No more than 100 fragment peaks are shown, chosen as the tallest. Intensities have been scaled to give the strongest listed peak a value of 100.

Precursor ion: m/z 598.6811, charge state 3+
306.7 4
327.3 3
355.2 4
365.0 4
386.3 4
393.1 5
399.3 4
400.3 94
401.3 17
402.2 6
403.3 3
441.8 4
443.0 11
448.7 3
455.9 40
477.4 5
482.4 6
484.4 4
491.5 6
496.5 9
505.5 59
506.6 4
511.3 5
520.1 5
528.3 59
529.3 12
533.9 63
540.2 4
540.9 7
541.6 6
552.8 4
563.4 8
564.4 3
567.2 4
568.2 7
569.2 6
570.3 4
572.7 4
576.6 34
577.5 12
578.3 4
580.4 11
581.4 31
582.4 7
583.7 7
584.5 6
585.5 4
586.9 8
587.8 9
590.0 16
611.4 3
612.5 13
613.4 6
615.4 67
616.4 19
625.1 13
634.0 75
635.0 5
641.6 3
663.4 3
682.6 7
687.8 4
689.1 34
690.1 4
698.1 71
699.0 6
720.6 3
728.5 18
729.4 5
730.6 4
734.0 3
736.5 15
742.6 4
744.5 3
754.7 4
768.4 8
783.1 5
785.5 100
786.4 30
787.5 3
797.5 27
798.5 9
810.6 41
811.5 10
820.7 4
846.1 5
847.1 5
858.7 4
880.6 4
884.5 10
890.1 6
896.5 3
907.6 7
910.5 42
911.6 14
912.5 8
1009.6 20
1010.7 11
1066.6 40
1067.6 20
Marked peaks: [(327.3, "b3+"), (400.3, "y3+"), (401.3, "y3+ iso1"), (443.0, "y8++"), (455.9, "b8++"), (496.5, "b9-H2O++"), (505.5, "b9++"), (528.3, "y4+"), (529.3, "y4+ iso1"), (533.9, "b10++"), (581.4, "b11-H2O++"), (615.4, "y5+"), (616.4, "y5+ iso1"), (625.1, "b12-H2O++"), (634.0, "b12++"), (689.1, "b13-H2O++"), (698.1, "b13++"), (728.5, "y6+"), (729.4, "y6+ iso1"), (768.4, "y7-NH3+"), (785.5, "y7+"), (786.4, "y7+ iso1"), (797.5, "b7+"), (798.5, "b7+ iso1"), (810.6, "b15++"), (884.5, "y8+"), (910.5, "b8+"), (911.6, "b8+ iso1"), (1009.6, "b9+"), (1010.7, "b9+ iso1"), (1066.6, "b10+"), (1067.6, "b10+ iso1")]
Best hit: RAVELLDLVGISQPQR (prob. 99%)
Formula: C78H136N24O24; Bond coverage: 9 of 15; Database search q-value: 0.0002; Neutral mass: 1793.021 Da; Stretches of unproven order: R1-V3, E4-D7, P14-Q15

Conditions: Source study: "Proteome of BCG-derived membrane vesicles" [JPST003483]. The sample under study is from Mycobacterium tuberculosis variant bovis BCG. Conditions of this sample: strain: BCG; material: membrane vesicles; extract: SDS-PAGE in-gel tryptic digest. Digested with trypsin. The peptides were measured on LTQ Orbitrap Velos Pro. Expect fragment mass errors of up to 0.5 m/z.